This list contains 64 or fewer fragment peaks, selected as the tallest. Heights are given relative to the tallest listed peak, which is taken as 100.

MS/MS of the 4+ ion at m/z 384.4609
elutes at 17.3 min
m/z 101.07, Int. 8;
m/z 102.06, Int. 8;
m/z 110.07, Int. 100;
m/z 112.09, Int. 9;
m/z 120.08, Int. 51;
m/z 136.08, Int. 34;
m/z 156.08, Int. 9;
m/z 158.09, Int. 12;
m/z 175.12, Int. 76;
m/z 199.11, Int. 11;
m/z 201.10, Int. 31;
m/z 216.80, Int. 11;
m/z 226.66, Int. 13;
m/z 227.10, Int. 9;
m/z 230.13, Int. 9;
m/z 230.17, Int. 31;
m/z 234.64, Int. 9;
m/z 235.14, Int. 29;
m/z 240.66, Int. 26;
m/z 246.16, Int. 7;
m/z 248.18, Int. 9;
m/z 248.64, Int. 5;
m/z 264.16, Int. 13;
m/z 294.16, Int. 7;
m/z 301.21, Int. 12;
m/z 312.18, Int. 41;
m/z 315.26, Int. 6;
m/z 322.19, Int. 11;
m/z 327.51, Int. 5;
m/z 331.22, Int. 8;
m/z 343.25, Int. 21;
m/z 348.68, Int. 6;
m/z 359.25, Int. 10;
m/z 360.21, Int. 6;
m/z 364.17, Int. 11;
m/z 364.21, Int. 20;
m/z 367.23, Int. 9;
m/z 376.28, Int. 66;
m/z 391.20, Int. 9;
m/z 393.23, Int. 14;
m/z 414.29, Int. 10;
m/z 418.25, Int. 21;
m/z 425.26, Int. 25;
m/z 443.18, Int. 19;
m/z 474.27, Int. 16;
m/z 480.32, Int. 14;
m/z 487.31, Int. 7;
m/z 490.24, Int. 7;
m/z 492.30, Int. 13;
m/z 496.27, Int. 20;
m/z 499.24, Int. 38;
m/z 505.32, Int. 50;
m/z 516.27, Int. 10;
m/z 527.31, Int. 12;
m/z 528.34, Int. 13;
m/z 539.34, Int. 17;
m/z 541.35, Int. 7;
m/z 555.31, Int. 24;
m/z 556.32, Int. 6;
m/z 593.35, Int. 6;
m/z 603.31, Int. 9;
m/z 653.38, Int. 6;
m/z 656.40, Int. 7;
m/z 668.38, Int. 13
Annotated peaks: 102.06 [imm E] | 110.07 [imm H] | 112.09 [imm R-NH3] | 158.09 [y1-NH3+] | 175.12 [y1+] | 230.17 [tag ion] | 312.18 [y2+] | 327.51 [y8+++] | 331.22 [b1+] | 364.17 [internal HPE] | 391.20 [b5++] | 418.25 [b2+] | 425.26 [y3+] | 443.18 [internal PETD] | 490.24 [b7-H2O++] | 499.24 [b7++] | 527.31 [a3+] | 555.31 [b3+]
Peptide matches: {"[TMT6plex]-TSHPETDILHR": "confident"}
Mods: a TMT 6/10/11-plex tag on the N-terminus | Elemental formula: C63[13C]4H108N19[15N]O21 | Error: +2.8 ppm | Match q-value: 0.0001 | Protein match: Proline rich 12 (Prr12, A0A0G2K5M6) | Location: 37-47 | Protein's organism: Rattus norvegicus

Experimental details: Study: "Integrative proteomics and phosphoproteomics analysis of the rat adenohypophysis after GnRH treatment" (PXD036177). The sample analysed here came from Rattus norvegicus. Conditions of this sample: material: adenohypophysis; multiplexed conditions: negative control and GnRH (gonadorelin) treated. The proteins were cleaved with trypsin. Instrument and fragmentation method: Q Exactive HF, HCD.